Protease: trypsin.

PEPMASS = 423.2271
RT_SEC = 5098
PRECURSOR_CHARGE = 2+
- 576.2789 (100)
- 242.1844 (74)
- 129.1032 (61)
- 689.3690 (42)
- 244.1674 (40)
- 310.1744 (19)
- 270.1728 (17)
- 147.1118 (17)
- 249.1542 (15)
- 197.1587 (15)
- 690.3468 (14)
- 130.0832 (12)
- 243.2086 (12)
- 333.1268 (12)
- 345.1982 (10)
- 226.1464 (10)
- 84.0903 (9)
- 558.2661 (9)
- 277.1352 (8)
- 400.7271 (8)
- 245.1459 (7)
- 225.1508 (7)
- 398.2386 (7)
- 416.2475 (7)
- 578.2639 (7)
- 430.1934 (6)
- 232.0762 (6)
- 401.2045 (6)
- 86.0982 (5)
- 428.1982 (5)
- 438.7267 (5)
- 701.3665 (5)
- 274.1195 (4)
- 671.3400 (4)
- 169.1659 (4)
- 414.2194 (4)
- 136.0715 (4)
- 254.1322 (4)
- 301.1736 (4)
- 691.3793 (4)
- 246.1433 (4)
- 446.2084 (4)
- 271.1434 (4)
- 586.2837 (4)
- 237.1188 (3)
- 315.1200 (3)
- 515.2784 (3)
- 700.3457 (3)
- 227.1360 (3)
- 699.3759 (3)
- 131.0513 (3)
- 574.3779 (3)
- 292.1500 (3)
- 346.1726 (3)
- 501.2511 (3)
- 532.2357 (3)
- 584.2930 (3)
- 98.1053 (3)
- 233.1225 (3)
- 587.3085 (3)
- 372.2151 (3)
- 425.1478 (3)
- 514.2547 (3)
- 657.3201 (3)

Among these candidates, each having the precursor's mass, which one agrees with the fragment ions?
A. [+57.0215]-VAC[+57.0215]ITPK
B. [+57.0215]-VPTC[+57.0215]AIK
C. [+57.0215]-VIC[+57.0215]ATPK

Answer: C
Compare the matched b and y ions: 6 for A, 6 for B and 9 for C.

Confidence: good
Marked peaks:
86.0982 L/I immonium
129.1032 a1
130.0832 y1-NH3
147.1118 y1
227.1360 y2-NH3
232.0762 int C[+57.0215]A
242.1844 a2
244.1674 y2
270.1728 b2
274.1195 int IC[+57.0215]
333.1268 int C[+57.0215]AT
345.1982 y6(2+)
398.2386 y4-H2O
414.2194 precursor-H2O(2+)
416.2475 y4
446.2084 int IC[+57.0215]AT
501.2511 b4
558.2661 y5-H2O
576.2789 y5
584.2930 b5-H2O
671.3400 y6-H2O
689.3690 y6
699.3759 b6